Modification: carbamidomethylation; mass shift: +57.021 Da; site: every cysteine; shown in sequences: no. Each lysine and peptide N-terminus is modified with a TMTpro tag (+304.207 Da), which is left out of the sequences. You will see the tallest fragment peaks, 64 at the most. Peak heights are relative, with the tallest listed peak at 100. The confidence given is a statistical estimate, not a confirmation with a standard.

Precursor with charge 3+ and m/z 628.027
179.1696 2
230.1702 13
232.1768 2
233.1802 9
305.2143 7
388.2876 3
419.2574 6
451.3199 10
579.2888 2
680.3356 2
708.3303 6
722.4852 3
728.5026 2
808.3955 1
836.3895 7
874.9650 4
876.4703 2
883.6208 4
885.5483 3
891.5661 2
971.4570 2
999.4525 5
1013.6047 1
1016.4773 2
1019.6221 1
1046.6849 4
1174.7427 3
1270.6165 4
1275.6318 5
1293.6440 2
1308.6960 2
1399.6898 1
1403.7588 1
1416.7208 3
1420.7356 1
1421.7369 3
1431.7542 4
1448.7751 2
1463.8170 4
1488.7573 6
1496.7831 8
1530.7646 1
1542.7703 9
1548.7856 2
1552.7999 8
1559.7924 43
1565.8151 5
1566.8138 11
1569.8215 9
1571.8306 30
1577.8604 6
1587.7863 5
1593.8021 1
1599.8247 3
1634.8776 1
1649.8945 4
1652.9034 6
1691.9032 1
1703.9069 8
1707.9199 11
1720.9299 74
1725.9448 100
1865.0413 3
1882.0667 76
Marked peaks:
y1 +K	451.3199
y2 +K	883.6208
y3 +Y	1046.6849
y4 +Q	1174.7427
y6 +CE	1463.8170
b1 +N	419.2574
b2 +C	579.2888
b3 +E	708.3303
b4 +Q	836.3895
b5 +Y	999.4525
b6 +K	1431.7542
a3	680.3356
a4	808.3955
a5	971.4570
a6	1403.7588
precursor	1882.0667
whole tag	305.2143
Top hit: NCEQYKK
Probability: 90%
Calculated mass: 1881.0600 Da
Intensity explained: 25%
Bond coverage: 6 of 6
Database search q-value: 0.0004
Order not shown by the fragments: none

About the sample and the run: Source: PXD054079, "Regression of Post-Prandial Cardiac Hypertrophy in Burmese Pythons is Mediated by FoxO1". Sample from Python bivittatus. The sample: material: heart ventricle tissue; mixed: pooled feeding timepoints (TMT multiplex). The proteins were cleaved with trypsin. Which instrument? Q Exactive HF-X. Charge deconvolution was applied to those fragments whose charge was readable.